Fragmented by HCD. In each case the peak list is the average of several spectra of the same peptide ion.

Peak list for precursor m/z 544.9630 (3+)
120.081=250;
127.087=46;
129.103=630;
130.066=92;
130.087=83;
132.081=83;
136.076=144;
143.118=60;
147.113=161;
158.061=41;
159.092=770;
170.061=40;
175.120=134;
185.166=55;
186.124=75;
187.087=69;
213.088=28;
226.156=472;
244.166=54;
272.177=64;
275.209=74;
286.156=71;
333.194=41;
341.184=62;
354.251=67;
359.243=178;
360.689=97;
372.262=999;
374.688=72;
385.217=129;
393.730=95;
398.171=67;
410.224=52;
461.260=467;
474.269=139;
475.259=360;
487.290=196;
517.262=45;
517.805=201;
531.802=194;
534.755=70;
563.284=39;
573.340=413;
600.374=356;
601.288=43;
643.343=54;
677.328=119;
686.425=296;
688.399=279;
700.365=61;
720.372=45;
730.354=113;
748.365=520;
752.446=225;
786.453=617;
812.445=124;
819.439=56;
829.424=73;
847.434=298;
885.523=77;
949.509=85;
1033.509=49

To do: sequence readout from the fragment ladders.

The precursor m/z of 544.9630 at charge 3+ translates to a neutral mass of 1631.867 Da.

We read the y series from the C-terminus, starting from water plus a proton (19.018):
y1 147.113: +128.095 = K
y2 275.209: +128.096 = K
y3 372.262: +97.053 = P
y4 487.290: +115.028 = D
y5 600.374: +113.084 = L/I
y6 786.453: +186.079 = W
y7 885.523: +99.070 = V
Delta mass, final y ion to intact peptide (MH+): 747.35 = unidentified residues

b ladder from the N-terminus, baseline proton = 1.007:
b(n) 333.194: +332.187 = unidentified residues
b(n) 563.284: +230.090 = possibly E + T, or M + V (order not shown)
b(n) 677.328: +114.044 = a mass that would fit N, or G + G
b(n) 748.365: +71.037 = A
b(n) 847.434: +99.069 = V
b(n) 1033.509: +186.075 = W

Reading, N- to C-terminus: (332.187 Da)(230.090 Da)(114.044 Da)AVWLDPKK (unresolved stretches are given as masses). Any L could be I.

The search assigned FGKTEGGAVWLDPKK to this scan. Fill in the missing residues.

FGK accounts for the 332.187 gap (calc. 332.185).
TE accounts for the 230.090 gap (calc. 230.090).
GG accounts for the 114.044 gap (calc. 114.043).
The whole peptide comes to 1631.867 Da, against 1631.867 measured.

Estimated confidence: high
Peak assignments: 372.26 y3, 159.09 W immonium, 129.10 y1-H2O, 786.45 y6, 748.37 b8, 226.16 int(PK), 600.37 y5, 847.43 b9, 120.08 F immonium, 487.29 y4, 147.11 y1, 385.22 y6-NH3²⁺, 677.33 b7, 730.35 b8-H2O, 393.73 y6²⁺, 130.09 y1-NH3, 885.52 y7, 186.12 int(GK), 275.21 y2, 829.42 b9-H2O, 374.69 b8²⁺, 286.16 int(VW), 187.09 b2-H2O, 354.25 y3-H2O, 341.18 int(DPK), 819.44 a9, 1033.51 b10, 720.37 a8, 517.26 b10²⁺, 333.19 b3, 563.28 b5, 213.09 int(DP)